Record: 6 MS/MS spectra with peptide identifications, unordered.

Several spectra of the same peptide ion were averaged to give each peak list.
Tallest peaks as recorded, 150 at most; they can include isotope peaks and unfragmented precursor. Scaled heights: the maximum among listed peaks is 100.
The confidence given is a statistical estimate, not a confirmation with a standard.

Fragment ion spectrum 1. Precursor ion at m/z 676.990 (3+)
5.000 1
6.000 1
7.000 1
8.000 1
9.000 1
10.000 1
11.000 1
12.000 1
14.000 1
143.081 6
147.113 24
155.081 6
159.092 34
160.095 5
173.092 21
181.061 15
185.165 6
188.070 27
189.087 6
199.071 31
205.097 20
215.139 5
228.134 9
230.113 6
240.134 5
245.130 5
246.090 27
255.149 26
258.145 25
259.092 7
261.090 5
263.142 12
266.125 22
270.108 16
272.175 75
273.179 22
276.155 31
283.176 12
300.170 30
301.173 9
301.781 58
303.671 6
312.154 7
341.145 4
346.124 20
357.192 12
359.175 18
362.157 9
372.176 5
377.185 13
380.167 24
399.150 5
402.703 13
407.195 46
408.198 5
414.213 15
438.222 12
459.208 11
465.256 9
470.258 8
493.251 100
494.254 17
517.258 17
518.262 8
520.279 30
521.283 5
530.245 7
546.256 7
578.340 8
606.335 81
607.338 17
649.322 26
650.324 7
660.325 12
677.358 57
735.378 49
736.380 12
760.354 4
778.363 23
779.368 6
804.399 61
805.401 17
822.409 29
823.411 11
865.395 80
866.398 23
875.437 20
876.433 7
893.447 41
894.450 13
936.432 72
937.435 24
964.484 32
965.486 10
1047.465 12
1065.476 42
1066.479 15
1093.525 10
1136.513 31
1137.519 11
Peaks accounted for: {"147.113": "y1 +K", "276.155": "y2 +E", "407.195": "y3 +M", "520.279": "y4 +L", "649.322": "y5 +E", "778.363": "y6 +E", "865.395": "y7 +S", "936.432": "y8 +A", "1065.476": "y9 +E", "1136.513": "y10 +A", "266.125": "b2 +HQ", "380.167": "b3 +N", "493.251": "b4 +L", "606.335": "b5 +I", "303.671": "b5^2+", "735.378": "b6 +E", "822.409": "b7 +S", "893.447": "b8 +A", "964.484": "b9 +A", "1093.525": "b10 +E", "258.145": "y2-H2O", "760.354": "y6-H2O", "1047.465": "y9-H2O", "362.157": "b3-H2O", "804.399": "b7-H2O", "402.703": "b7-H2O^2+", "875.437": "b8-H2O", "438.222": "b8-H2O^2+", "465.256": "a4", "578.340": "a5", "143.081": "internal AA", "228.134": "internal NL", "230.113": "internal SAA", "245.130": "internal LM", "259.092": "internal EE", "261.090": "internal ME", "346.124": "internal SEE", "372.176": "internal EEL", "459.208": "internal SEEL", "470.258": "internal NLIE", "408.198": "y3 isotope", "494.254": "b4 isotope", "521.283": "y4 isotope", "607.338": "b5 isotope", "650.324": "y5 isotope", "736.380": "b6 isotope", "779.368": "y6 isotope", "805.401": "b7-H2O isotope", "823.411": "b7 isotope", "866.398": "y7 isotope", "876.433": "b8-H2O isotope", "894.450": "b8 isotope", "937.435": "y8 isotope", "965.486": "b9 isotope", "1066.479": "y9 isotope", "1137.519": "y10 isotope"}
Ranked matches: {"HQNLIESAAEASEELMEK": "99%"}

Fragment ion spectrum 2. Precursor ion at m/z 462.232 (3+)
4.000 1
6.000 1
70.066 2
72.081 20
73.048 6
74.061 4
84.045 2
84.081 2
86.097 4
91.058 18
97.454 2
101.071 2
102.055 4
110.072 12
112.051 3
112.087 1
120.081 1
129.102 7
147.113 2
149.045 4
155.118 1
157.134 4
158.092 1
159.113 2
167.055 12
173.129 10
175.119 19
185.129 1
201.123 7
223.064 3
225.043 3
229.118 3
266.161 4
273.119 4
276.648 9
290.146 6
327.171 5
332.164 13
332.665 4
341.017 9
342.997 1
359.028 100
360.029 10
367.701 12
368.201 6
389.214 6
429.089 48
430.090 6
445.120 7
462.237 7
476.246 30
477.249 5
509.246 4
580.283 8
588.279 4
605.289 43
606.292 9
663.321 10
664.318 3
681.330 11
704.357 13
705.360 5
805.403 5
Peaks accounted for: {"175.119": "y1 +R", "290.146": "y2 +D", "389.214": "y3 +V", "476.246": "y4 +S", "605.289": "y5 +E", "704.357": "y6 +V", "805.403": "y7 +T", "266.161": "b2 +HK", "509.246": "b5 +GDA", "580.283": "b6 +A", "681.330": "b7 +T", "158.092": "y1-NH3", "273.119": "y2-NH3", "663.321": "b7-H2O", "332.164": "b7-H2O^2+", "462.237": "prec^3+", "173.129": "internal TV-CO", "201.123": "internal TV", "229.118": "internal VE", "72.081": "immonium V", "74.061": "immonium T", "84.045": "immonium E-H2O", "84.081": "immonium K-NH3", "102.055": "immonium E", "110.072": "immonium H", "112.087": "immonium R-NH3", "332.665": "b7-H2O^2+ isotope", "477.249": "y4 isotope", "606.292": "y5 isotope", "664.318": "b7-H2O isotope", "705.360": "y6 isotope"}
Ranked matches: {"HKGDAATVESVDR": "99%"}

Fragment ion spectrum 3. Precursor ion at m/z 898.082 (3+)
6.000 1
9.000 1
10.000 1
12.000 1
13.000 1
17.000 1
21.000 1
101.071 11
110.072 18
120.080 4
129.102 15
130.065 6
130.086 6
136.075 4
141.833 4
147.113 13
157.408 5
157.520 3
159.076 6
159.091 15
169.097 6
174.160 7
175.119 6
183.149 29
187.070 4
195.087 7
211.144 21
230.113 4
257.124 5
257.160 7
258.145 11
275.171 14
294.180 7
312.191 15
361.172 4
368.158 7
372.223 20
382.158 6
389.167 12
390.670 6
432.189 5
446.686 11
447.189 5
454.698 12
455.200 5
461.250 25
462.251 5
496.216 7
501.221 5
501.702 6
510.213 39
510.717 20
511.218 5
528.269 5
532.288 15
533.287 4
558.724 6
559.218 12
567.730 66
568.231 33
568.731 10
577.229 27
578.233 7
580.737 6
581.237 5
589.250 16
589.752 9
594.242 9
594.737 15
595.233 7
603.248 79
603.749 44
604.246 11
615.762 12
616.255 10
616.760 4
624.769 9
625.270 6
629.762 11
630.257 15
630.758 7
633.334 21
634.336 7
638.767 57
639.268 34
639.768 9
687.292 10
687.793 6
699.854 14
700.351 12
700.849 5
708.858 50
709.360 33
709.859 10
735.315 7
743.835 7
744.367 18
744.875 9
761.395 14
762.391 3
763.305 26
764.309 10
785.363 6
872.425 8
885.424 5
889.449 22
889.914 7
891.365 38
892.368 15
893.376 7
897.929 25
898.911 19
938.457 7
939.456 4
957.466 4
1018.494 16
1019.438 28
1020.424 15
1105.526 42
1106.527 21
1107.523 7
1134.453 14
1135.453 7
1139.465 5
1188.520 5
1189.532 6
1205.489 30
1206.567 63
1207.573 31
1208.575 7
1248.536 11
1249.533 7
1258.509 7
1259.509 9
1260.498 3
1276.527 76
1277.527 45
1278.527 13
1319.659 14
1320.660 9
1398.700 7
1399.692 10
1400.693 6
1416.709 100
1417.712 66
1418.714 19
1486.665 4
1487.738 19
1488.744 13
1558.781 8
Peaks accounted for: {"147.113": "y1 +K", "275.171": "y2 +Q", "461.250": "y3 +W", "532.288": "y4 +A", "633.334": "y5 +T", "761.395": "y6 +Q", "889.449": "y7 +Q", "1018.494": "y8 +E", "1105.526": "y9 +S", "1206.567": "y10 +T", "1319.659": "y11 +L", "1416.709": "y12 +P", "708.858": "y12^2+", "1487.738": "y13 +A", "1558.781": "y14 +A", "195.087": "b2 +HG", "389.167": "b4 +GH", "577.229": "b6 +GM", "763.305": "b7 +W", "382.158": "b7^2+", "891.365": "b8 +Q", "510.213": "b9^2+ +Q", "1134.453": "b10 +N(+0.98)", "567.730": "b10^2+", "1205.489": "b11 +A", "603.248": "b11^2+", "1276.527": "b12 +A", "638.767": "b12^2+", "687.292": "b13^2+ +P", "1486.665": "b14 +L", "743.835": "b14^2+", "129.102": "y1-H2O", "130.086": "y1-NH3", "257.160": "y2-H2O", "258.145": "y2-NH3", "872.425": "y7-NH3", "1398.700": "y12-H2O", "1399.692": "y12-NH3", "699.854": "y12-H2O^2+", "559.218": "b6-H2O", "501.702": "b9-NH3^2+", "558.724": "b10-H2O^2+", "594.242": "b11-H2O^2+", "594.737": "b11-NH3^2+", "1258.509": "b12-H2O", "1259.509": "b12-NH3", "629.762": "b12-H2O^2+", "630.257": "b12-NH3^2+", "735.315": "b14-NH3^2+", "361.172": "a4", "1248.536": "a12", "159.076": "internal N(+0.98)A-CO", "169.097": "internal AP", "183.149": "internal PL-CO", "187.070": "internal N(+0.98)A", "211.144": "internal PL", "230.113": "internal QT", "257.124": "internal QQ", "294.180": "internal PLT-H2O", "312.191": "internal PLT", "528.269": "internal PLTSE", "101.071": "immonium Q", "110.072": "immonium H", "159.091": "immonium W", "462.251": "y3 isotope", "510.717": "b9^2+ isotope", "511.218": "b9^2+ 2nd isotope", "533.287": "y4 isotope", "568.231": "b10^2+ isotope", "568.731": "b10^2+ 2nd isotope", "578.233": "b6 isotope", "595.233": "b11-NH3^2+ isotope", "603.749": "b11^2+ isotope", "604.246": "b11^2+ 2nd isotope", "630.758": "b12-NH3^2+ isotope", "634.336": "y5 isotope", "639.268": "b12^2+ isotope", "639.768": "b12^2+ 2nd isotope", "687.793": "b13^2+ isotope", "700.351": "y12-H2O^2+ isotope", "700.849": "y12-H2O^2+ 2nd isotope", "709.360": "y12^2+ isotope", "709.859": "y12^2+ 2nd isotope", "762.391": "y6 isotope", "764.309": "b7 isotope", "892.368": "b8 isotope", "893.376": "b8 2nd isotope", "1106.527": "y9 isotope", "1107.523": "y9 2nd isotope", "1135.453": "b10 isotope", "1207.573": "y10 isotope", "1208.575": "y10 2nd isotope", "1249.533": "a12 isotope", "1260.498": "b12-NH3 isotope", "1277.527": "b12 isotope", "1278.527": "b12 2nd isotope", "1320.660": "y11 isotope", "1400.693": "y12-NH3 isotope", "1417.712": "y12 isotope", "1418.714": "y12 2nd isotope", "1488.744": "y13 isotope"}
Ranked matches: {"HGGHGMWQQN(+0.98)AAPLTSEQQTAWQK": "99%"}

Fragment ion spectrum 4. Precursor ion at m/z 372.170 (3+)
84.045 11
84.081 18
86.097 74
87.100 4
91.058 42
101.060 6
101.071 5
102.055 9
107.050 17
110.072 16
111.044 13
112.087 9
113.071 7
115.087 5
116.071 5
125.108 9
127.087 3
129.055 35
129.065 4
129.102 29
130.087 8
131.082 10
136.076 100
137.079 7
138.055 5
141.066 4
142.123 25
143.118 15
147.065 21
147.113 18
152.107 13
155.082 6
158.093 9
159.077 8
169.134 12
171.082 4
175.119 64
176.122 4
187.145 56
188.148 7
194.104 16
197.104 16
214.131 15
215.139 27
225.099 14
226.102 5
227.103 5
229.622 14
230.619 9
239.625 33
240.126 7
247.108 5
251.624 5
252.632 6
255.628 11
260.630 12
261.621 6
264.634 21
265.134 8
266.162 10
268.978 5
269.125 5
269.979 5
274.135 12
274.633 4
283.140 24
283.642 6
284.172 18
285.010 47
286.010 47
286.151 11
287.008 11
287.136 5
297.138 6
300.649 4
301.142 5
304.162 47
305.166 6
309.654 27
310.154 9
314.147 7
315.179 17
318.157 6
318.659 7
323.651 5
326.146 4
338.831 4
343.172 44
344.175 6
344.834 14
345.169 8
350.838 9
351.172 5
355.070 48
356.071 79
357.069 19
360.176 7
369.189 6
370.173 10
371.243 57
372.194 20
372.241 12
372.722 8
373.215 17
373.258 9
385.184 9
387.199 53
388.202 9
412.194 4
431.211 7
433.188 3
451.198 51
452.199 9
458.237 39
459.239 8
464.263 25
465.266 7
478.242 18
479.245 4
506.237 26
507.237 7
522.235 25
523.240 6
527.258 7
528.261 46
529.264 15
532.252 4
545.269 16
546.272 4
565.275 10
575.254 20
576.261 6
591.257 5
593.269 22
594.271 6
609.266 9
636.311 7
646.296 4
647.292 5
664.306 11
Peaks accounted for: {"175.119": "y1 +R", "304.162": "y2 +E", "451.198": "y3 +M(+15.99)", "522.235": "y4 +A", "261.621": "y4^2+", "609.266": "y5 +S", "214.131": "b2 +GR", "343.172": "b3 +E", "506.237": "b4 +Y", "593.269": "b5 +S", "297.138": "b5^2+", "664.306": "b6 +A", "158.093": "y1-NH3", "286.151": "y2-H2O", "287.136": "y2-NH3", "387.199": "y3-CH4SO", "433.188": "y3-H2O", "458.237": "y4-CH4SO", "229.622": "y4-CH4SO^2+", "545.269": "y5-CH4SO", "591.257": "y5-H2O", "197.104": "b2-NH3", "326.146": "b3-NH3", "575.254": "b5-H2O", "646.296": "b6-H2O", "323.651": "b6-H2O^2+", "315.179": "a3", "478.242": "a4", "565.275": "a5", "636.311": "a6", "350.838": "prec-CH4SO^3+", "84.045": "immonium E-H2O", "102.055": "immonium E", "112.087": "immonium R-NH3", "136.076": "immonium Y", "137.079": "immonium Y isotope", "176.122": "y1 isotope", "305.166": "y2 isotope", "344.175": "b3 isotope", "351.172": "prec-CH4SO^3+ isotope", "388.202": "y3-CH4SO isotope", "452.199": "y3 isotope", "459.239": "y4-CH4SO isotope", "479.245": "a4 isotope", "507.237": "b4 isotope", "523.240": "y4 isotope", "546.272": "y5-CH4SO isotope", "576.261": "b5-H2O isotope", "594.271": "b5 isotope"}
Ranked matches: {"GREYSAM(+15.99)ER": "99%"}

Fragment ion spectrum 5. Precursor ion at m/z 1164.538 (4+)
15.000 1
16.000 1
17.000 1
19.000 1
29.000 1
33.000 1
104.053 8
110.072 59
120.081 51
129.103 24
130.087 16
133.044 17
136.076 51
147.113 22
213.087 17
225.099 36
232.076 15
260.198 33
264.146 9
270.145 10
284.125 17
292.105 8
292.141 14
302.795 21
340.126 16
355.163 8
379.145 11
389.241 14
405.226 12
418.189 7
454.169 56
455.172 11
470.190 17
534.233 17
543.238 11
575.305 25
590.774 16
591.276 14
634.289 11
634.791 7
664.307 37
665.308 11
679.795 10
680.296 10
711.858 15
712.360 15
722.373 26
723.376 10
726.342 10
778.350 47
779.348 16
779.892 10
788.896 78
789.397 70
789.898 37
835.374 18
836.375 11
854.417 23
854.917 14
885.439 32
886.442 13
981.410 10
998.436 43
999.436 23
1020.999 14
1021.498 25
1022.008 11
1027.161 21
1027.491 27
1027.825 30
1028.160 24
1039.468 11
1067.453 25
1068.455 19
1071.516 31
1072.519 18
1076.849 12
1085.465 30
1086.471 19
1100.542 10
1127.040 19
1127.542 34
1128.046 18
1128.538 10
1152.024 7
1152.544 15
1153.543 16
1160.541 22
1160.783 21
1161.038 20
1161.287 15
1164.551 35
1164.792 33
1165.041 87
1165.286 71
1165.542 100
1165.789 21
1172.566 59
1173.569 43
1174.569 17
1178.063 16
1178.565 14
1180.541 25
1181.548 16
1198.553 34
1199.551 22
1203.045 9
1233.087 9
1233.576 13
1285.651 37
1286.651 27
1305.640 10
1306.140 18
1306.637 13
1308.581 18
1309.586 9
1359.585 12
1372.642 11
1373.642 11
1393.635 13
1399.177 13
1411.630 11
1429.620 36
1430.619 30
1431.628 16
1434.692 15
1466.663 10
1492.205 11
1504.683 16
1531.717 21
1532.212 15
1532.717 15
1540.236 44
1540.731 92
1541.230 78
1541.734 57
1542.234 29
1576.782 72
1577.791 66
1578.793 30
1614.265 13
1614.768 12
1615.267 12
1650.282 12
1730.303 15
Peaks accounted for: {"147.113": "y1 +K", "260.198": "y2 +L", "389.241": "y3 +E", "575.305": "y5 +GE", "722.373": "y6 +F", "885.439": "y7 +Y", "1071.516": "y8 +W", "1172.566": "y9 +T", "1285.651": "y10 +L", "711.858": "y11^2+ +H", "1576.782": "y13 +PG", "788.896": "y13^2+", "854.417": "y14^2+ +M", "1020.999": "y17^2+ +IGY", "1127.040": "y19^2+ +PD", "1305.640": "y22^2+ +KQT", "225.099": "b2 +HS", "340.126": "b3 +D", "454.169": "b4 +N", "664.307": "b6 +PL", "778.350": "b7 +N", "835.374": "b8 +G", "418.189": "b8^2+", "998.436": "b9 +Y", "1085.465": "b10 +S", "543.238": "b10^2+", "1198.553": "b11 +I", "679.795": "b12^2+ +C(+57.02)", "1429.620": "b13 +A", "129.103": "y1-H2O", "130.087": "y1-NH3", "779.892": "y13-H2O^2+", "1233.087": "y21-NH3^2+", "981.410": "b9-NH3", "1067.453": "b10-H2O", "534.233": "b10-H2O^2+", "1180.541": "b11-H2O", "590.774": "b11-H2O^2+", "1164.551": "prec^4+", "213.087": "internal PD", "232.076": "internal C(+57.02)A", "284.125": "internal PDA", "292.141": "internal PGH", "355.163": "internal PDAA", "379.145": "internal C(+57.02)AF", "405.226": "internal PGHL", "470.190": "internal PDAAD", "104.053": "immonium M", "110.072": "immonium H", "120.081": "immonium F", "133.044": "immonium C(cam)", "136.076": "immonium Y", "455.172": "b4 isotope", "591.276": "b11-H2O^2+ isotope", "665.308": "b6 isotope", "680.296": "b12^2+ isotope", "712.360": "y11^2+ isotope", "723.376": "y6 isotope", "779.348": "b7 isotope", "789.397": "y13^2+ isotope", "789.898": "y13^2+ 2nd isotope", "836.375": "b8 isotope", "854.917": "y14^2+ isotope", "886.442": "y7 isotope", "999.436": "b9 isotope", "1021.498": "y17^2+ isotope", "1022.008": "y17^2+ 2nd isotope", "1068.455": "b10-H2O isotope", "1072.519": "y8 isotope", "1086.471": "b10 isotope", "1127.542": "y19^2+ isotope", "1128.046": "y19^2+ 2nd isotope", "1128.538": "y19^2+ 3rd isotope", "1164.792": "prec^4+ isotope", "1165.041": "prec^4+ 2nd isotope", "1165.286": "prec^4+ 3rd isotope", "1173.569": "y9 isotope", "1174.569": "y9 2nd isotope", "1181.548": "b11-H2O isotope", "1199.551": "b11 isotope", "1233.576": "y21-NH3^2+ isotope", "1286.651": "y10 isotope", "1306.140": "y22^2+ isotope", "1306.637": "y22^2+ 2nd isotope", "1430.619": "b13 isotope", "1431.628": "b13 2nd isotope", "1577.791": "y13 isotope", "1578.793": "y13 2nd isotope"}
Ranked matches: {"HSDNPLNGYSIC(+57.02)AFPDAADKQTPDIGYMPGHLTWYFGEELK": "99%"}

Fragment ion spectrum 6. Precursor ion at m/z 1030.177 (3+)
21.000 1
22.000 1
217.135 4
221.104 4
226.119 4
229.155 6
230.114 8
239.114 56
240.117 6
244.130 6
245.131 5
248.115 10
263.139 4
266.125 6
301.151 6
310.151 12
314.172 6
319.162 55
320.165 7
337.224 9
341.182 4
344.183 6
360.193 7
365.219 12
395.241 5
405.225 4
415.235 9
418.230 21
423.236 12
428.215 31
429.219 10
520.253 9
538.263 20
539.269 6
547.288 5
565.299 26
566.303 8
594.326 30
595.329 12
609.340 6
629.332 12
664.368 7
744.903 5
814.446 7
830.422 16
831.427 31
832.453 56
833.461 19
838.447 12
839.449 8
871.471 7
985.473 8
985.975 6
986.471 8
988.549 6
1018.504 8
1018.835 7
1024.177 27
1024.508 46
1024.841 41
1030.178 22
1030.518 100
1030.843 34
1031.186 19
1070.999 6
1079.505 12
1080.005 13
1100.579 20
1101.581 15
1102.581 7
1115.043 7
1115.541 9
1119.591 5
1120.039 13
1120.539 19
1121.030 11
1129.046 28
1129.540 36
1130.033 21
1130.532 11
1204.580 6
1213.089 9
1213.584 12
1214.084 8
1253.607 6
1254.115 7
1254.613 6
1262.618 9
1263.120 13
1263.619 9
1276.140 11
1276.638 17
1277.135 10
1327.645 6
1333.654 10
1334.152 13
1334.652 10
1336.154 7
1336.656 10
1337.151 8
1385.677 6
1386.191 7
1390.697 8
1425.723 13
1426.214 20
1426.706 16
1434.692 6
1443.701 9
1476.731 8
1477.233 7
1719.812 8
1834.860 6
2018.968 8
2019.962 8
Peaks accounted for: {"319.162": "y3 +N(+0.98)GK", "418.230": "y4 +V", "565.299": "y5 +F", "664.368": "y6 +V", "832.453": "y8 +PA", "988.549": "y10 +GV", "1119.591": "y11 +M", "744.903": "y14^2+ +RNV", "1276.140": "y24^2+", "1333.654": "y25^2+ +D", "1425.723": "y27^2+ +AI", "239.114": "b2 +HT", "310.151": "b3 +A", "423.236": "b4 +I", "538.263": "b5 +D", "985.473": "b18^2+", "1079.505": "b20^2+ +MG", "1129.046": "b21^2+ +V", "1213.089": "b23^2+ +PA", "1262.618": "b24^2+ +V", "1336.154": "b25^2+ +F", "1385.677": "b26^2+ +V", "301.151": "y3-H2O", "221.104": "b2-H2O", "405.225": "b4-H2O", "520.253": "b5-H2O", "1070.999": "b20-NH3^2+", "1120.039": "b21-H2O^2+", "1204.580": "b23-NH3^2+", "1253.607": "b24-H2O^2+", "1327.645": "b25-NH3^2+", "1434.692": "b27-NH3^2+", "395.241": "a4", "1024.177": "prec-H2O^3+", "1030.178": "prec^3+", "344.183": "internal EIT", "415.235": "internal PAVF", "629.332": "internal PAVFVN(+0.98)", "240.117": "b2 isotope", "320.165": "y3 isotope", "539.269": "b5 isotope", "566.303": "y5 isotope", "833.461": "y8 isotope", "985.975": "b18^2+ isotope", "986.471": "b18^2+ 2nd isotope", "1024.508": "prec-H2O^3+ isotope", "1024.841": "prec-H2O^3+ 2nd isotope", "1080.005": "b20^2+ isotope", "1120.539": "b21-H2O^2+ isotope", "1121.030": "b21-H2O^2+ 2nd isotope", "1129.540": "b21^2+ isotope", "1130.033": "b21^2+ 2nd isotope", "1130.532": "b21^2+ 3rd isotope", "1213.584": "b23^2+ isotope", "1214.084": "b23^2+ 2nd isotope", "1254.115": "b24-H2O^2+ isotope", "1254.613": "b24-H2O^2+ 2nd isotope", "1263.120": "b24^2+ isotope", "1263.619": "b24^2+ 2nd isotope", "1276.638": "y24^2+ isotope", "1277.135": "y24^2+ 2nd isotope", "1334.152": "y25^2+ isotope", "1334.652": "y25^2+ 2nd isotope", "1336.656": "b25^2+ isotope", "1337.151": "b25^2+ 2nd isotope", "1386.191": "b26^2+ isotope", "1426.214": "y27^2+ isotope", "1426.706": "y27^2+ 2nd isotope"}
Ranked matches: {"HTAIDGGTFQNEITDRNVMGVPAVFVN(+0.98)GK": "90%"}

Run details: Sample: Escherichia coli. Fragmentation = HCD.